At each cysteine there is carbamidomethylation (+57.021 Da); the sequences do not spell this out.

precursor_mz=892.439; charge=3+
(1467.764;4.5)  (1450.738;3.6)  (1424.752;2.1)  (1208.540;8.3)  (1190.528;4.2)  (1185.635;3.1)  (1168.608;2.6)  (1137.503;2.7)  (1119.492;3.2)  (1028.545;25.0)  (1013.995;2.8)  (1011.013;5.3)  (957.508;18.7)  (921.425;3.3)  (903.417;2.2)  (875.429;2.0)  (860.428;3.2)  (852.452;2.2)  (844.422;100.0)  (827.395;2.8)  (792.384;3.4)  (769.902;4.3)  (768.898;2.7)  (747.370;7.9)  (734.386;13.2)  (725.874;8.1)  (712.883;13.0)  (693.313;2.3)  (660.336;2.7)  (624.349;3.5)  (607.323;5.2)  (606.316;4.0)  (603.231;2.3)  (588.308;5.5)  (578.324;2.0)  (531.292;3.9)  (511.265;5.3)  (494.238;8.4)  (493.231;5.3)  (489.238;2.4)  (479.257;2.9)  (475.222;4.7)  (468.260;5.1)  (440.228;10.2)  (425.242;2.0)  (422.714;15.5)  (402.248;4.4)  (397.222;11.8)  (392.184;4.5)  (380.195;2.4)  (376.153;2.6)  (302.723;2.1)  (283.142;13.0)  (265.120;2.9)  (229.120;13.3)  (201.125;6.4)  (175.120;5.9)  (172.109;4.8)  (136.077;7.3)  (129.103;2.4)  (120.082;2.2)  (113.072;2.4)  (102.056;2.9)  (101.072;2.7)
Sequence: VEYTLGEESEAPGQR(+0.98)ALPSEELNR
Match confidence: very strong
Other contenders: -
Modifications: citrullination on R15
Chemical formula: C113H179N31O44
Monoisotopic mass: 2674.2722 Da
Intensity explained: 79%
Measured neutral mass: 2674.295 Da
Order not shown by the fragments: V1-E2, G6-E7, S9-E10, P12-Q14, L22-N23
What each peak is: 175.12 (y1), 402.25 (y3), 531.29 (y4), 660.34 (y5), 747.37 (y6), 844.42 (y7), 422.71 (y7^2), 957.51 (y8), 479.26 (y8^2), 1028.55 (y9), 1185.64 (y10), 1467.76 (y13), 734.39 (y13^2), 769.90 (y14^2), 229.12 (b2), 392.18 (b3), 493.23 (b4), 606.32 (b5), 792.38 (b7), 921.43 (b8), 1137.50 (b10), 1208.54 (b11), 827.40 (y7-NH3), 1168.61 (y10-NH3), 1450.74 (y13-NH3), 725.87 (y13-NH3^2), 475.22 (b4-H2O), 588.31 (b5-H2O), 903.42 (b8-H2O), 1119.49 (b10-H2O), 1190.53 (b11-H2O), 201.13 (a2), 578.32 (a5), 265.12 (internal-YT), 283.14 (internal-PGQ), 440.23 (internal-PGQR(+0.98)), 511.27 (internal-PGQR(+0.98)A), 624.35 (internal-PGQR(+0.98)AL), 101.07 (immonium Q), 102.06 (immonium E), 136.08 (immonium Y)

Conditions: The sample analysed here came from Homo sapiens. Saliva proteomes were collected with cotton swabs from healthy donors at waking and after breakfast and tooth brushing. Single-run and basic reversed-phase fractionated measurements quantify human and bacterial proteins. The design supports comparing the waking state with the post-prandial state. Sample conditions: material: saliva; clinical group: healthy; fraction: 2. Proteins were digested with trypsin. Ion dissociation was performed by HCD.